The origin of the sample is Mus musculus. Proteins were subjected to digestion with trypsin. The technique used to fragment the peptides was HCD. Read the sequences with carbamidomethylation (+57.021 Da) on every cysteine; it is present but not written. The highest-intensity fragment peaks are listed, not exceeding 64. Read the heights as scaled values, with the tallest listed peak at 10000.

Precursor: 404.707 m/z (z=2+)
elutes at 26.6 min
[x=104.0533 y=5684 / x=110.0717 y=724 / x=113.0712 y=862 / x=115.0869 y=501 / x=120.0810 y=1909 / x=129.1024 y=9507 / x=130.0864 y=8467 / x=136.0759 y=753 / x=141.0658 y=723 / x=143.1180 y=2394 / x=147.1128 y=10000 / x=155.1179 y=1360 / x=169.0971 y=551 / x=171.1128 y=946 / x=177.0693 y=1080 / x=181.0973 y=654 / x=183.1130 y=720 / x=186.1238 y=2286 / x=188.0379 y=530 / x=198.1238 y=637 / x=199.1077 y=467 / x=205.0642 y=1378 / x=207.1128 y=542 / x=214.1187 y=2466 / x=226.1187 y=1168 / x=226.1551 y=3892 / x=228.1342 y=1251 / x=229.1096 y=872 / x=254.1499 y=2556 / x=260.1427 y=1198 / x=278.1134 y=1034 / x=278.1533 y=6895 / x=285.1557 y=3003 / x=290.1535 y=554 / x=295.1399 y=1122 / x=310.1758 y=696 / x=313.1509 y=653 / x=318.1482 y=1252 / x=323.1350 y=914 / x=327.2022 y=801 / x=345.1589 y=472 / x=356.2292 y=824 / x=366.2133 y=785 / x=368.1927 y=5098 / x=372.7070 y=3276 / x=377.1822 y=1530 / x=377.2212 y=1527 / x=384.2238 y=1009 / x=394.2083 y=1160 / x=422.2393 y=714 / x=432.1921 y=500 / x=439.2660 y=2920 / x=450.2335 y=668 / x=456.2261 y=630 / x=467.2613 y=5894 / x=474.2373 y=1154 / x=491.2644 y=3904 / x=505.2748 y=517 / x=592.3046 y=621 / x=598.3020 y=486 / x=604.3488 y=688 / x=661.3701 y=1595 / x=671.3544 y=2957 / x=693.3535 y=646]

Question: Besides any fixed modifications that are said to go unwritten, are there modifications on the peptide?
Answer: Yes, the peptide bears oxidation on M1.

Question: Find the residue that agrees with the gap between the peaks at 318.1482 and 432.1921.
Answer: They sit 114.0439 apart, and that matches asparagine (N) (residue mass 114.0429).

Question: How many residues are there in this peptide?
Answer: The peptide is 7 residues long.

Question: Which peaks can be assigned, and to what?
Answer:
147.1128	y1
278.1533	y2
377.2212	y3
491.2644	y4
604.3488	y5
661.3701	y6
205.0642	b2
318.1482	b3
432.1921	b4
129.1024	y1-H2O
130.0864	y1-NH3
260.1427	y2-H2O
474.2373	y4-NH3
141.0658	b2-CH4SO
254.1499	b3-CH4SO
368.1927	b4-CH4SO
467.2613	b5-CH4SO
598.3020	b6-CH4SO
177.0693	a2
290.1535	a3
372.7070	precursor-CH4SO²⁺
285.1557	GIN internal
327.2022	INV internal
345.1589	NVM internal
384.2238	GINV internal
104.0533	imm. M

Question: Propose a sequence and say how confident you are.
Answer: {"M[+15.9949]GINVMK": "confident"}

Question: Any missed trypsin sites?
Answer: There are none.